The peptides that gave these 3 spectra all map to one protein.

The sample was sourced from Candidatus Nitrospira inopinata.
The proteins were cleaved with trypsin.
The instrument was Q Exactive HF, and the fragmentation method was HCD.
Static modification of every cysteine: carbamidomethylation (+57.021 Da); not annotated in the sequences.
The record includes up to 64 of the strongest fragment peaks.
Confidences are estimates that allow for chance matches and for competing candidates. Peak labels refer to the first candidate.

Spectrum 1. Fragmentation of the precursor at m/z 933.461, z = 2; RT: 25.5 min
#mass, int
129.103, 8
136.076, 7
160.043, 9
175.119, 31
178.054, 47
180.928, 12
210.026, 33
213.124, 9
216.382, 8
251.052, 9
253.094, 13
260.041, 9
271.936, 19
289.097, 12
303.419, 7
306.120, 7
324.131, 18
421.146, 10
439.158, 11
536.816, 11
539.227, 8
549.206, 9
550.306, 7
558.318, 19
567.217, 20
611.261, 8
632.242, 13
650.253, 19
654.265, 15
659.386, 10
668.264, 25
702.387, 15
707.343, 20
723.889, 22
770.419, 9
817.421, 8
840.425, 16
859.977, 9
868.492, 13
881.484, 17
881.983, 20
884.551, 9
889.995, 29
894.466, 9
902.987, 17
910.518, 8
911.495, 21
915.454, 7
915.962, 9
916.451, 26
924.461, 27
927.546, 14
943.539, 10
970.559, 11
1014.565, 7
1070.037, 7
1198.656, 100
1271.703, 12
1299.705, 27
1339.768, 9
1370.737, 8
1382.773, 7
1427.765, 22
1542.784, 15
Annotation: y1 +R at 175.119; y7 at 659.386; y10 +NAV at 943.539; y11 +A at 1014.565; y13 +PS at 1198.656; y14 +T at 1299.705; y15 +A at 1370.737; y16 +G at 1427.765; y17 +D at 1542.784; y18++ +H at 840.425; b3 +EGH at 324.131; b4 +D at 439.158; b6 +GA at 567.217; b7 +T at 668.264; b3-H2O at 306.120; b4-H2O at 421.146; b6-H2O at 549.206; b7-H2O at 650.253; precursor-H2O++ at 924.461
First choice: EGHDGATPSANAVAASALAR
Confidence: 99%

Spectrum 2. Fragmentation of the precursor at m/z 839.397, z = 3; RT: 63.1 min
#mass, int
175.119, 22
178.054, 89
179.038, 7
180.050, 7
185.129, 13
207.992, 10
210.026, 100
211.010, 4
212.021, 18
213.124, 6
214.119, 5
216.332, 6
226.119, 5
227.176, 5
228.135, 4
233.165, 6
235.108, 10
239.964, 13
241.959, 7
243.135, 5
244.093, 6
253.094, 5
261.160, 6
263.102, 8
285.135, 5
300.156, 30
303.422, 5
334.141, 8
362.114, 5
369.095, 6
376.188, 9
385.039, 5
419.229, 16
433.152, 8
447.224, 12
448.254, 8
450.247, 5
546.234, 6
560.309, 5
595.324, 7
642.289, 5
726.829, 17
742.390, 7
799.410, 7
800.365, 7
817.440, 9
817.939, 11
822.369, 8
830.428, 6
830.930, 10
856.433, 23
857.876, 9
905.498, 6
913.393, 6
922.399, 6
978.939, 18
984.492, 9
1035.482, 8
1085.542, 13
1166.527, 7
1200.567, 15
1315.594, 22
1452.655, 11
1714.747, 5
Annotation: y1 +R at 175.119; y4 +TTA at 448.254; y5 +F at 595.324; y6 +F at 742.390; y7 +G at 799.410; y8 +G at 856.433; y9 +Q at 984.492; y10 +T at 1085.542; y11 +D at 1200.567; y12 +D at 1315.594; y13 +H at 1452.655; y13++ at 726.829; y14++ +F at 800.365; y15 +D at 1714.747; y15++ at 857.876; y16++ +E at 922.399; y17++ +L at 978.939; y18++ +I at 1035.482; y20++ +DF at 1166.527; b2 +LA at 185.129; b3 +D at 300.156; b4 +F at 447.224; b5 +I at 560.309; y16-H2O++ at 913.393; b14-NH3++ at 822.369; a4 at 419.229; int(ADF) at 334.141; int(DFI) at 376.188
First choice: LADFILEDFHDDTQGGFFTTAR
Confidence: 99%

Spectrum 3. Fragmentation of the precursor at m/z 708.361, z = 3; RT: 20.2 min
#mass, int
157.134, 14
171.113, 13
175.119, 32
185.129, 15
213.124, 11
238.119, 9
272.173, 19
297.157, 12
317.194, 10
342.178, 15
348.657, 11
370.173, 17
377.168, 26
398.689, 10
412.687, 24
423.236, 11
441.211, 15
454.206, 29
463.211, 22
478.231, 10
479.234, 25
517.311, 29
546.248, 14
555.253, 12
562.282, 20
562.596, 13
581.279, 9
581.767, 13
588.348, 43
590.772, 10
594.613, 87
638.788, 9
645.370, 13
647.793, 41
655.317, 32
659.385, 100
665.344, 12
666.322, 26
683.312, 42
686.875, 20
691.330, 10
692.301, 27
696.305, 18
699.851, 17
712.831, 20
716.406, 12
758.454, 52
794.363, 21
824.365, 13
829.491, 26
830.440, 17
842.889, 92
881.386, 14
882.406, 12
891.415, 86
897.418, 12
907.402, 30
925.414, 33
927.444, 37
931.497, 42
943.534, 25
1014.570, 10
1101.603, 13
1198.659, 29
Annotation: y1 +R at 175.119; y5 at 517.311; y6 +A at 588.348; y7 +A at 659.385; y8 +V at 758.454; y9 +A at 829.491; y10 +N at 943.534; y11 +A at 1014.570; y12 +S at 1101.603; y13 +P at 1198.659; b5 at 581.279; b6 +D at 696.305; b6++ at 348.657; b7++ +G at 377.168; b8 +A at 824.365; b8++ at 412.687; b9 +T at 925.414; b9++ at 463.211; b11++ +PS at 555.253; b12++ +A at 590.772; b13++ +N at 647.793; b14++ +A at 683.312; b3-NH3 at 370.173; b9-H2O at 907.402; b9-H2O++ at 454.206; b11-H2O++ at 546.248; b12-H2O++ at 581.767; b13-H2O++ at 638.788; a9 at 897.418; int(AL-CO) at 157.134; int(AV) at 171.113; int(AL) at 185.129; int(PSANA) at 441.211
First choice: TREGHDGATPSANAVAASALAR
Confidence: 99%

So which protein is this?
DUF255 domain-containing protein (NITINOP_2315, A0A0S4KSG6).

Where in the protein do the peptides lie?
LADFILEDFHDDTQGGFFTTAR (509-530), TREGHDGATPSANAVAASALAR (539-560), EGHDGATPSANAVAASALAR (541-560).

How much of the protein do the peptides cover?
The coverage comes to 44 of 1226 residues, or 4%.